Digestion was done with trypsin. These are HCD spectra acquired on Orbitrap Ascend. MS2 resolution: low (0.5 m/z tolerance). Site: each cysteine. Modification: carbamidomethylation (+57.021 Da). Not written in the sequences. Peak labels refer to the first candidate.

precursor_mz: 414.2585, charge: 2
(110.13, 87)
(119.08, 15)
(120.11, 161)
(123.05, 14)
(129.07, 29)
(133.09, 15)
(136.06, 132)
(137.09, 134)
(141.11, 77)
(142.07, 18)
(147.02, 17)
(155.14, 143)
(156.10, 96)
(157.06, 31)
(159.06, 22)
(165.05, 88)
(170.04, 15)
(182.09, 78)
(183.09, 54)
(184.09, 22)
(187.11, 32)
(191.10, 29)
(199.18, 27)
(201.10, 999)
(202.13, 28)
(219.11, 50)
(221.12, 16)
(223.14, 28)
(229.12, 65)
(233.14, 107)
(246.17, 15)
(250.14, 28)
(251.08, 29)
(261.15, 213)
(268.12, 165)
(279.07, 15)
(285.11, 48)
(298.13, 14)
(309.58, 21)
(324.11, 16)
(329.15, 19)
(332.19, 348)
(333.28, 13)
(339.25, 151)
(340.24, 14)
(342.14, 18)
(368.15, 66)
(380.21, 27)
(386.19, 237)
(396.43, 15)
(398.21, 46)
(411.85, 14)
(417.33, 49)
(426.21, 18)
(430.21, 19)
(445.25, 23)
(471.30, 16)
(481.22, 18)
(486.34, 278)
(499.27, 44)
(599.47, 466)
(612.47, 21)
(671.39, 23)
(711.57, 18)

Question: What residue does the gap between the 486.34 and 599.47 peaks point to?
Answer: The spacing comes out at 113.13. That corresponds to leucine or isoleucine (L/I), residue mass 113.08.

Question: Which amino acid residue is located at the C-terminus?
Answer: Lysine, K.

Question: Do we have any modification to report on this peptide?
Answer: Yes, namely a heavy SILAC label on K7.

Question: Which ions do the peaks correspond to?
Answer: 155.14 [y1 +K(+8)] | 268.12 [y2 +I] | 339.25 [y3 +A] | 486.34 [y4 +F] | 599.47 [y5 +I] | 229.12 [b2 +DI] | 137.09 [y1-H2O] | 250.14 [y2-H2O] | 201.10 [a2] | 120.11 [imm. F]

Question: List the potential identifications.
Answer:
* DIIFAIK(+8) (confident)

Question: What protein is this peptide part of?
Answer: Pyruvate dehydrogenase E1 component subunit beta, mitochondrial (PDHB, P11177), residues 348 to 354 (not unique: other genes encoding it, 1).

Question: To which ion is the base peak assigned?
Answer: Peak m/z 201.10 -> a2: the first 2 residues (DI), charge 1+, minus CO.